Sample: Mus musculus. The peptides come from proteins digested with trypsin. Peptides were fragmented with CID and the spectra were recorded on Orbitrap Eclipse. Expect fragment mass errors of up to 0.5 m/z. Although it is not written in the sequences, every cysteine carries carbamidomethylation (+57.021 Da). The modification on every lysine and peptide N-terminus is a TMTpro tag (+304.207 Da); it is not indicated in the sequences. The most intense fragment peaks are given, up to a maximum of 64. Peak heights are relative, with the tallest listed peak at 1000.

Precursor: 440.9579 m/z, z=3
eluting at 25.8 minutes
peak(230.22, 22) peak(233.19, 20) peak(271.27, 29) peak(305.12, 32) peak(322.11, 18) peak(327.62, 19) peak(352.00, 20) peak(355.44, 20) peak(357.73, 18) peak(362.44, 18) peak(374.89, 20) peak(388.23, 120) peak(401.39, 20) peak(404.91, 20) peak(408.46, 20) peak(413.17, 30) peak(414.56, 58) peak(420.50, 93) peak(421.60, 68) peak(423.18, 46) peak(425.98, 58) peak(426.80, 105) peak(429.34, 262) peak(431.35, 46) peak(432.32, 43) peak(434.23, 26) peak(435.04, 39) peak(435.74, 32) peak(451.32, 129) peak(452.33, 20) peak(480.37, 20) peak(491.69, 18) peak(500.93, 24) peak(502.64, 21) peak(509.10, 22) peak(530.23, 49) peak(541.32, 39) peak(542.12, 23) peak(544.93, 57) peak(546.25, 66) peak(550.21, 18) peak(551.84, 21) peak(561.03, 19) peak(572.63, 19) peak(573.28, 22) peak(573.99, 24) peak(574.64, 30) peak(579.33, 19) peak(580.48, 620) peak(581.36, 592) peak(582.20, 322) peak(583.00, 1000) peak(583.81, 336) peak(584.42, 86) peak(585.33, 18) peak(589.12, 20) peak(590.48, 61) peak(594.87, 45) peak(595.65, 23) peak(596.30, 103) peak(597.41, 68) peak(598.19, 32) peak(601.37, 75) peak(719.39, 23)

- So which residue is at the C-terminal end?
  It is lysine (K).

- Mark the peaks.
  - 426.80: b6-H2O++
- 451.32: y1
- 452.33: y1 isotope
- 530.23: b3
- 601.37: b4

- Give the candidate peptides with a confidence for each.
  GPAALRK
How sure: 95%
Alternatives: nothing close

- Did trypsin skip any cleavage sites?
  1 left uncut: after R6.

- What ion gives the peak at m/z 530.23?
  The peak at m/z 530.23 belongs to b3, i.e. the first 3 residues (GPA), charge 1+.

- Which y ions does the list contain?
  y1.